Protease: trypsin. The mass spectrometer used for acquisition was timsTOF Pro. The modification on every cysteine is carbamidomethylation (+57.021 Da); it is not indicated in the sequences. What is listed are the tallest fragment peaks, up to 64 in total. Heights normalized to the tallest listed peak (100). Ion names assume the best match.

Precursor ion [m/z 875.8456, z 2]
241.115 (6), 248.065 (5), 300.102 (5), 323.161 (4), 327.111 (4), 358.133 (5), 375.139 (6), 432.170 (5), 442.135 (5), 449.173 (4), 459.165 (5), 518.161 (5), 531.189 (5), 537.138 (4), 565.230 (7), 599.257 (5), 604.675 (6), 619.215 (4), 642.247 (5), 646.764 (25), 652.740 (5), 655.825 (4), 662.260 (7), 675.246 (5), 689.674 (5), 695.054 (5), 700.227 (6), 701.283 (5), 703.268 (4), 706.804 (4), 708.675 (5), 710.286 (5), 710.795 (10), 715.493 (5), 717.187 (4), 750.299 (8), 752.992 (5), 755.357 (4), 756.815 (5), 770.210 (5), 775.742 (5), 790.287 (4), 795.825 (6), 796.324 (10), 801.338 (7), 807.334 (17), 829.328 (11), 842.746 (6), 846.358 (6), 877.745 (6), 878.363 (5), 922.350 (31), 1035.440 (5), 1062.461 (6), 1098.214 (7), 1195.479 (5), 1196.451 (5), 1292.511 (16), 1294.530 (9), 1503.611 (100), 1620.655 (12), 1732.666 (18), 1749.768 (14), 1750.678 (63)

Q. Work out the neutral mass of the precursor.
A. 1749.677 Da, calculated as (m/z − 1.00728) × 2.

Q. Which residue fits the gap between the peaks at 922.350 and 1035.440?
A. Peak-to-peak difference 113.090; matches leucine or isoleucine (L/I), residue mass 113.084.

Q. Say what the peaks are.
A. 327.111 [b3-18]; 358.133 [NGGE internal]; 442.135 [b4-17]; 459.165 [b4]; 565.230 [y4]; 599.257 [PCLNGG internal]; 646.764 [y11^2]; 795.825 [y14^2]; 796.324 [y14^2 iso1]; 801.338 [a7]; 829.328 [b7]; 922.350 [y8]; 1035.440 [y9]; 1195.479 [y10]; 1292.511 [y11]; 1503.611 [y13]; 1750.678 [precursor]

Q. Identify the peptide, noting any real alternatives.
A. CSPNPCLNGGECEEK (99%)

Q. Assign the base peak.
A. The peak at m/z 1503.611 is the ion y13, which here means the last 13 residues (PNPCLNGGECEEK), charge 1+.